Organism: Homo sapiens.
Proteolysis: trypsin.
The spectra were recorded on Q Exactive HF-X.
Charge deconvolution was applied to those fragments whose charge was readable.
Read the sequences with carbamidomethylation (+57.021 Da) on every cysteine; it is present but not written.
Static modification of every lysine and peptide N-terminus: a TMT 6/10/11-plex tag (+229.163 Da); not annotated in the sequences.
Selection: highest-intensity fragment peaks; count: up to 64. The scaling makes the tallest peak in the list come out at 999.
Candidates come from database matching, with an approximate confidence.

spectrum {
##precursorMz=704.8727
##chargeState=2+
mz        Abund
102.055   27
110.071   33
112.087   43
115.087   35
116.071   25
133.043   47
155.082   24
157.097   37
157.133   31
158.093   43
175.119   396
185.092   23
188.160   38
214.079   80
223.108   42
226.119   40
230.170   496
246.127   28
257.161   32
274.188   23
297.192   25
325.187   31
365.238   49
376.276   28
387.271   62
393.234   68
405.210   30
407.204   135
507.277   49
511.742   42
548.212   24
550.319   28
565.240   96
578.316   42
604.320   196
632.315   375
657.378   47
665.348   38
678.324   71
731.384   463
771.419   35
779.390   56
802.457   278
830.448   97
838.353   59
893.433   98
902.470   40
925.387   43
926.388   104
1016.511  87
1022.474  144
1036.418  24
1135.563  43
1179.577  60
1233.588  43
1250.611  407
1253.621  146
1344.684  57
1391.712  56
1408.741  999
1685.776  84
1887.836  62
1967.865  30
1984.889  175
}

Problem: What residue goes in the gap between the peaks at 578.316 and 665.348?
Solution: Observed difference: 87.032. Matching residue: serine (S). Residue mass: 87.032.

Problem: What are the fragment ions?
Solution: y(1) (175.119), y(2) (274.188), y(3) (387.271), y(8) (902.470), y(9) (1016.511), b(1) (393.234), b(2) (507.277), b(3) (578.316), b(4) (665.348), b(5) (779.390), b(6) (893.433), b(7) (1022.474), b(8) (1135.563), y(1)-NH3 (158.093), y(2)-NH3 (257.161), a(1) (365.238), a(3) (550.319), prec (1408.741), immonium E (102.055), immonium R-NH3 (112.087), cleaved tag (230.170)

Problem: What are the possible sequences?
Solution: YNASNNELVR (confidence 99%)

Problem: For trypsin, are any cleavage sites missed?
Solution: Count: 0.

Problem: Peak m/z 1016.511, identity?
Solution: That peak, m/z 1016.511, is y(9): the last 9 residues (NASNNELVR), charge 1+.

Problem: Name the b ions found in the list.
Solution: b1, b2, b3, b4, b5, b6, b7 and b8.

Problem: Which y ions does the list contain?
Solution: y1, y2, y3, y8 and y9.